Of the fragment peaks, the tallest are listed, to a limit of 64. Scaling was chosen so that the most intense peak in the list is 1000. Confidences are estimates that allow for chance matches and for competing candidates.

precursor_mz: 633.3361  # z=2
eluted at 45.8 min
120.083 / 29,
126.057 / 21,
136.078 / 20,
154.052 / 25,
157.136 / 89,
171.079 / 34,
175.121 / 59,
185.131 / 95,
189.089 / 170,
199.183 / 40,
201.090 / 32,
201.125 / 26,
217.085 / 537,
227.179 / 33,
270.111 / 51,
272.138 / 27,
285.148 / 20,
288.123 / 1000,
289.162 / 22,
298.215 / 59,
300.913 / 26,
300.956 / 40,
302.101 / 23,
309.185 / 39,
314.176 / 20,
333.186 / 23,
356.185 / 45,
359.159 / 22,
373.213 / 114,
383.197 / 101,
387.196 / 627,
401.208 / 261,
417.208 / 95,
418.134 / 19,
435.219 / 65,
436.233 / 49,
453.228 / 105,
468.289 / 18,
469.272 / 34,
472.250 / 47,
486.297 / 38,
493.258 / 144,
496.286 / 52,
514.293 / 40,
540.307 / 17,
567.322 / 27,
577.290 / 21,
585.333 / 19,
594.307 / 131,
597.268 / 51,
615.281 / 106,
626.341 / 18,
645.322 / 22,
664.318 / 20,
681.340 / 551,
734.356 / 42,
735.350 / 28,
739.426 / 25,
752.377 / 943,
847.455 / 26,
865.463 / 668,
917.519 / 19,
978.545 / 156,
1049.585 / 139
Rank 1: SEALLASTGFNR - high, 99%
Modifications: none | Precursor mass error: +13.0 ppm | Matched intensity: 77% | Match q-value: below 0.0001 | Taxon: Leuconostoc gelidum | Precursor neutral mass: 1264.658 Da | Residues the ladder does not order: S1-E2
Fragment matches:
* 120.083 = imm F
* 157.136 = internal AL-28
* 175.121 = y1
* 185.131 = internal AL
* 189.089 = a2
* 199.183 = internal LL-28
* 201.090 = internal EA
* 217.085 = b2
* 227.179 = internal LL
* 270.111 = b3-18
* 272.138 = y2-17
* 288.123 = b3
* 289.162 = y2
* 298.215 = internal ALL
* 314.176 = internal EAL
* 373.213 = a4
* 383.197 = b4-18
* 401.208 = b4
* 436.233 = y3
* 486.297 = a5
* 493.258 = y4
* 496.286 = b5-18
* 514.293 = b5
* 567.322 = b6-18
* 585.333 = b6
* 594.307 = y5
* 664.318 = y6-17
* 681.340 = y6
* 735.350 = y7-17
* 752.377 = y7
* 847.455 = y8-18
* 865.463 = y8
* 978.545 = y9
* 1049.585 = y10

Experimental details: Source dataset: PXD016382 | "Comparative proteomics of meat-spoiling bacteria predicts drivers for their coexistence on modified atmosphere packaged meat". Sample details: material: bacterial cells; medium: meat simulation medium; time: exponential growth phase. The proteins were cleaved with trypsin. Measured on Q Exactive HF-X (HCD).